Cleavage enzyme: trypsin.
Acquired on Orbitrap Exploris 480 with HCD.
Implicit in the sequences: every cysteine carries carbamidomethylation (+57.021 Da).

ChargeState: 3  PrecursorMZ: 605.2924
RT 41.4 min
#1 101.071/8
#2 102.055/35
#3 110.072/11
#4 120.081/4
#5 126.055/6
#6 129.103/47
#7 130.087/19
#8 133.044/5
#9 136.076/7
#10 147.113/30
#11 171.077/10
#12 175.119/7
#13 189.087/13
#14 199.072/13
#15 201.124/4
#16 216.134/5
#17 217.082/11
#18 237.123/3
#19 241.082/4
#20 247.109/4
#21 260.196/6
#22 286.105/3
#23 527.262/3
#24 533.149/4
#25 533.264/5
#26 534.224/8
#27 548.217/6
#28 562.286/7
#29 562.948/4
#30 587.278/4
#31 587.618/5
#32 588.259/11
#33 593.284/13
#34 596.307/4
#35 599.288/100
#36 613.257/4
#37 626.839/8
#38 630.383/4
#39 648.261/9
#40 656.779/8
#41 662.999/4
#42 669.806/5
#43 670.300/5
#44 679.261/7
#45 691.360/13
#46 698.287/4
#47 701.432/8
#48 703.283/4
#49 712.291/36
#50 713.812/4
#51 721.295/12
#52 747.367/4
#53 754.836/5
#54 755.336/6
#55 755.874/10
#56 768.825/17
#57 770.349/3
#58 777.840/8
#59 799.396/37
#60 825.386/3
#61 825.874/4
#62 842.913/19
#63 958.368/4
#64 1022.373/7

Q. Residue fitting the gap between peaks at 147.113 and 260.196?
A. It works out to 113.083, which fits leucine or isoleucine (L/I) (residue mass 113.084).

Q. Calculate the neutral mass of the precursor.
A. A neutral mass of 1812.855 Da follows from (m/z − 1.00728) × 3.

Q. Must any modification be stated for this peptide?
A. Negative.

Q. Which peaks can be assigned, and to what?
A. 147.113 = y1; 260.196 = y2; 630.383 = y5; 626.839 = y10++; 691.360 = y11++; 755.874 = y12++; 799.396 = y13++; 533.264 = y13+++; 842.913 = y14++; 217.082 = b2; 721.295 = b12++; 777.840 = b13++; 129.103 = y1-H2O; 130.087 = y1-NH3; 747.367 = y12-NH3++; 199.072 = b2-H2O; 286.105 = b3-H2O; 958.368 = b8-H2O; 548.217 = b9-H2O++; 648.261 = b11-H2O++; 712.291 = b12-H2O++; 768.825 = b13-H2O++; 825.874 = b14-NH3++; 102.055 = a1; 189.087 = a2; 599.288 = prec-H2O+++; 101.071 = imm Q; 110.072 = imm H

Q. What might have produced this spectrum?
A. ESSEEEREHAEQLIK, 0.99